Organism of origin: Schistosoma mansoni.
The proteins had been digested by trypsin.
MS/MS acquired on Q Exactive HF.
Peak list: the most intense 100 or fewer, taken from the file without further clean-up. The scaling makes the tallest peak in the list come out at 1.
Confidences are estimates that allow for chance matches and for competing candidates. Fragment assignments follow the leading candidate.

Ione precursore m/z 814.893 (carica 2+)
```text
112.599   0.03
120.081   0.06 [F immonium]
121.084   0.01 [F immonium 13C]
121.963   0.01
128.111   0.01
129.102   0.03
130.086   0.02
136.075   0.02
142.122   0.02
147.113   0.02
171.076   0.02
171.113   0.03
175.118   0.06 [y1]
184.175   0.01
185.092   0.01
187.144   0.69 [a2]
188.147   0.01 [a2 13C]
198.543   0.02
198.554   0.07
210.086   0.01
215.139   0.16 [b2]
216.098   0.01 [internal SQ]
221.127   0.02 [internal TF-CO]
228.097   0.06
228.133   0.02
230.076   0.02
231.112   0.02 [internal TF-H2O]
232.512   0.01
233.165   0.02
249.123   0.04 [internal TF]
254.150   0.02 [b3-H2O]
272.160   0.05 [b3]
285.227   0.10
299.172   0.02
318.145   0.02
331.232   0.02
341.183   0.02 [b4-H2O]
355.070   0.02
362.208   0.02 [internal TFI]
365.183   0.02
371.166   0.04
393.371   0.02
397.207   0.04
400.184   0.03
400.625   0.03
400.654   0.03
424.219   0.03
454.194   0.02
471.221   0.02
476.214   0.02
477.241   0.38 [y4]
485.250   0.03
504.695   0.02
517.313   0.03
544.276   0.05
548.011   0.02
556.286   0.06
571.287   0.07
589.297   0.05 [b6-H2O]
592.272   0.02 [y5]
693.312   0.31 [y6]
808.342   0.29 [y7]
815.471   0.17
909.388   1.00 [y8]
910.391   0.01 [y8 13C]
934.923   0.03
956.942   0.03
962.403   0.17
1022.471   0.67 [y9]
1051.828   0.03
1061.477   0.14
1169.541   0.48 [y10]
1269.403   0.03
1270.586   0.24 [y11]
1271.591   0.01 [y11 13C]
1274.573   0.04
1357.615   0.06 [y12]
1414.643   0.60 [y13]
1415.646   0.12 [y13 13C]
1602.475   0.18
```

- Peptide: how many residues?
  Number of residues: 15.

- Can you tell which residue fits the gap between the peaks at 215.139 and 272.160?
  Subtraction gives 57.021, which matches the residue mass of glycine (G) (57.021).

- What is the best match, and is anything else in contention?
  TIGSTFITDTDSQSR
Certainty: 99%
Looks chimeric with: AVADNVVSSDEFYSK/2 at m/z 815.88, with 147.113 [y1] | 171.113 [b2] | 397.207 [y3] | 471.221 [b5] | 544.276 [y4] | 962.403 [y8] | 1061.477 [y9]